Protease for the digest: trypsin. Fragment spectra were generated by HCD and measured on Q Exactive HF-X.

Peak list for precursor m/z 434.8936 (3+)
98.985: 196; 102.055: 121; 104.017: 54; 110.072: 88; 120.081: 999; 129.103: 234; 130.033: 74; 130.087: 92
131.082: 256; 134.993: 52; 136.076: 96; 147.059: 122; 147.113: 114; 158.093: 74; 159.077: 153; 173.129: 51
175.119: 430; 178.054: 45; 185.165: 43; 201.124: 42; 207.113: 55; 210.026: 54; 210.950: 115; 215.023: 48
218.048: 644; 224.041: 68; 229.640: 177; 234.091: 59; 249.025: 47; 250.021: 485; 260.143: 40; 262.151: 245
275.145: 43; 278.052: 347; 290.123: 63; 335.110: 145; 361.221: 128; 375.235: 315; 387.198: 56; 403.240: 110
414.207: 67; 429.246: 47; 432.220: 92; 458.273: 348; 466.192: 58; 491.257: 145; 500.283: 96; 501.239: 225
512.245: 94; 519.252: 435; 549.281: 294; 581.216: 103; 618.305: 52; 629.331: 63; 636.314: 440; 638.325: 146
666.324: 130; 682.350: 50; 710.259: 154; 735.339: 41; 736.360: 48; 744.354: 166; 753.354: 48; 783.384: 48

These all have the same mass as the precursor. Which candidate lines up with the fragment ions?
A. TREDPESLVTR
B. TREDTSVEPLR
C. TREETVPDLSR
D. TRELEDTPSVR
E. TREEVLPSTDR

D. Looking at matched b and y ions, we get 3 for A, 2 for B, 4 for C, 8 for D and 2 for E.

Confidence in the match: firm, 99%
Peaks accounted for:
| m/z | ion |
|---|---|
| 175.119 | y1 |
| 458.273 | y4 |
| 229.640 | y4 2+ |
| 744.354 | b6 |
| 361.221 | y3 |
| 102.055 | immonium E |
| 500.283 | b4 |
| 158.093 | y1-NH3 |
| 629.331 | b5 |
| 387.198 | b3 |